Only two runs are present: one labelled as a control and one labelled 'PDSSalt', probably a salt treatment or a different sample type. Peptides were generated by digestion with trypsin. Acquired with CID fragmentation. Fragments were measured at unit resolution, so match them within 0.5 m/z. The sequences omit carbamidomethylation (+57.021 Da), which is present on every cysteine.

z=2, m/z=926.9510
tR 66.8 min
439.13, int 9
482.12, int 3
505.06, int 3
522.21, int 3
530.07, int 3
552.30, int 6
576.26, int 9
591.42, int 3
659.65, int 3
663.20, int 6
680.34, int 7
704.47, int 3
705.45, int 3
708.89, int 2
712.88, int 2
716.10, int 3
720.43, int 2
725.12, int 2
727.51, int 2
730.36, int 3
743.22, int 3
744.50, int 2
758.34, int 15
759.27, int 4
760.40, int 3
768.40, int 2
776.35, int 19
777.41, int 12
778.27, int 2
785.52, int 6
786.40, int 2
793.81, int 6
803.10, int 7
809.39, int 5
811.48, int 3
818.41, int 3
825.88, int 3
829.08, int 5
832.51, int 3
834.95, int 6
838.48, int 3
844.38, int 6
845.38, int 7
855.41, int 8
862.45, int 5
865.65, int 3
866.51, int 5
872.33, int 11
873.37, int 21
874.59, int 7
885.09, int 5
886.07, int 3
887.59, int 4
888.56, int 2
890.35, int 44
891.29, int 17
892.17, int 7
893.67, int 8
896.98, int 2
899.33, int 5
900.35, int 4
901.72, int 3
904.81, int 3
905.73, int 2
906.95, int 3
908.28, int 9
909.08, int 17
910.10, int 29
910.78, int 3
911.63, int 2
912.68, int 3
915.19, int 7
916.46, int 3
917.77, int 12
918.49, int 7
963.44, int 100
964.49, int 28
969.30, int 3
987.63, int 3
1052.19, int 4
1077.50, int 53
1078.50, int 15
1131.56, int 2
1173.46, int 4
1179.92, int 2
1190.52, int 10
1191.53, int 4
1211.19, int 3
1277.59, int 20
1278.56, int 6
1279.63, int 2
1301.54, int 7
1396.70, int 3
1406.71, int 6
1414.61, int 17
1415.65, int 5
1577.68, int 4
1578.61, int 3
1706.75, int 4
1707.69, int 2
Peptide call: ALDFESLNPGEQIYEK, 0.99
Mods: none | Chemical formula: C83H125N19O29 | Calculated monoisotopic mass: 1851.8891 Da | Mass error: -0.9 ppm | Intensity explained: 63% | Backbone bonds with an ion: 12 of 15
Annotation:
y3+ 439.13
y4+ 552.30
b5+ 576.26
y5+ 680.34
b7-H2O+ 758.34
b7-H2O+ isotope 759.27
b7+ 776.35
b7+ isotope 777.41
y6+ 809.39
y7+ 866.51
b8-H2O+ 872.33
b8-NH3+ 873.37
b8+ 890.35
b8+ isotope 891.29
precursor-H2O++ 917.77
y8+ 963.44
y8+ isotope 964.49
y9+ 1077.50
y9+ isotope 1078.50
b11+ 1173.46
y10+ 1190.52
y10+ isotope 1191.53
y11+ 1277.59
y11+ isotope 1278.56
b12+ 1301.54
b13-H2O+ 1396.70
y12+ 1406.71
b13+ 1414.61
b13+ isotope 1415.65
b14+ 1577.68
b14+ isotope 1578.61
b15+ 1706.75
b15+ isotope 1707.69